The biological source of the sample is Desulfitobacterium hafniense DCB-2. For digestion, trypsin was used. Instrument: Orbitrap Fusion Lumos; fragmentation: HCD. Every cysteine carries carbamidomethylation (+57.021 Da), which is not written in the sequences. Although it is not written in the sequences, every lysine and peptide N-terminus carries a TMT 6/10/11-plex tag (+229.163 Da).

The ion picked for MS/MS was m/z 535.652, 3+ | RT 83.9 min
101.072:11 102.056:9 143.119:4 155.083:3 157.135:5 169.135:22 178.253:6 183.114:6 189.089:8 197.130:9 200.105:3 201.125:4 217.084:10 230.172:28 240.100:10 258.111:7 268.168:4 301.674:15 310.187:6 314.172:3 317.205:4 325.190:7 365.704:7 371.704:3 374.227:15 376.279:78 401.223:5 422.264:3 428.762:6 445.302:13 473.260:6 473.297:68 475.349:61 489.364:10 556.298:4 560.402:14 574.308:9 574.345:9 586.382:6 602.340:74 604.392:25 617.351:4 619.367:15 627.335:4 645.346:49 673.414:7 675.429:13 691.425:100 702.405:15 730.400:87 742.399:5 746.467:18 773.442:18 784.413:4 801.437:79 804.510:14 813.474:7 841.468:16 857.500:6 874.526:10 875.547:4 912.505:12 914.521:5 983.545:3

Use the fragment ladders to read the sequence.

Precursor neutral mass is 1603.934 Da (m/z 535.652, charge state 3+).

The y series is read from the C-terminus and starts from water plus a proton (19.018):
y1 376.279: +357.261 = K(+229.16)
y2 475.349: +99.070 = V
y3 604.392: +129.043 = E
y4 691.425: +87.033 = S
y5 804.510: +113.085 = L/I
y6 875.547: +71.037 = A
Delta mass, final y ion to intact peptide (MH+): 729.39 = a gap (residues unknown)

b series | from N-terminus | start H+ (1.007):
b1 317.205: +316.198 = S with the terminal +229.16
b2 374.227: +57.022 = G
b3 473.297: +99.070 = V
b4 602.340: +129.043 = E
b5 730.400: +128.060 = Q
b6 801.437: +71.037 = A
b7 914.521: +113.084 = L/I

matched_peptide = SGVEQAISEVK; calculated_mass = 1603.919 Da. Note that the steps do not separate L from I.

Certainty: 0.99
Ions assigned:
- 376.279: y_1
- 475.349: y_2
- 604.392: y_3
- 691.425: y_4
- 804.510: y_5
- 875.547: y_6
- 317.205: b_1
- 374.227: b_2
- 473.297: b_3
- 602.340: b_4
- 730.400: b_5
- 801.437: b_6
- 914.521: b_7
- 586.382: y_3-H2O
- 673.414: y_4-H2O
- 784.413: b_6-NH3
- 983.545: b_8-H2O
- 445.302: a_3
- 574.345: a_4
- 702.405: a_5
- 773.442: a_6
- 183.114: internal-IS-H2O
- 189.089: internal-SE-CO
- 200.105: internal-QA
- 201.125: internal-IS
- 217.084: internal-SE
- 240.100: internal-EQ-H2O
- 258.111: internal-EQ
- 101.072: immonium Q
- 102.056: immonium E
- 230.172: whole tag